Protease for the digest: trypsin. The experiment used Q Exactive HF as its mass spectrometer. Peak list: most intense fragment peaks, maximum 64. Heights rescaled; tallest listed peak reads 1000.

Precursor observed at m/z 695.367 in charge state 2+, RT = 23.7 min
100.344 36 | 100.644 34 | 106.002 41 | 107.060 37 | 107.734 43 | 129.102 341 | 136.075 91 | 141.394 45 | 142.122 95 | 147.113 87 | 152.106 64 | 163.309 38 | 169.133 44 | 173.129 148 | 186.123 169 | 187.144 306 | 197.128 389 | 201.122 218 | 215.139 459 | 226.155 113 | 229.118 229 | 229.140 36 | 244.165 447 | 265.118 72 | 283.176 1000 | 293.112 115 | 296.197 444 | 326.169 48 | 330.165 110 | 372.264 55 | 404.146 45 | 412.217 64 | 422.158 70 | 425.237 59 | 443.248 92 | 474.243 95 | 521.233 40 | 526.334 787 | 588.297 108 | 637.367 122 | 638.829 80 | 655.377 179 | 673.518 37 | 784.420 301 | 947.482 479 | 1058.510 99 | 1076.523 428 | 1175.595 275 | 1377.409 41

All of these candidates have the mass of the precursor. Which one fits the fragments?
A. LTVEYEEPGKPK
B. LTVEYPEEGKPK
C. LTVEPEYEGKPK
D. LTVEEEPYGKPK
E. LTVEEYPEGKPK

Candidate A: LTVEYEEPGKPK.

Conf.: high
Peak annotations: 129.10: y1-18 | 136.08: imm(Y) | 147.11: y1 | 173.13: TV-28 internal | 186.12: GK internal | 187.14: a2 | 197.13: b2-18 | 201.12: TV internal | 215.14: b2 | 226.16: y2-18 | 229.12: VE internal | 244.17: y2 | 265.12: EY-28 internal | 283.18: PGK internal | 293.11: EY internal | 296.20: b3-18 | 330.17: TVE internal | 372.26: y3 | 404.15: EYE-18 internal | 412.22: EPGK internal | 422.16: EYE internal | 425.24: b4-18 | 443.25: b4 | 474.24: y8^2 | 526.33: y5 | 588.30: y10^2 | 637.37: y6-18 | 638.83: y11^2 | 655.38: y6 | 784.42: y7 | 947.48: y8 | 1058.51: y9-18 | 1076.52: y9 | 1175.60: y10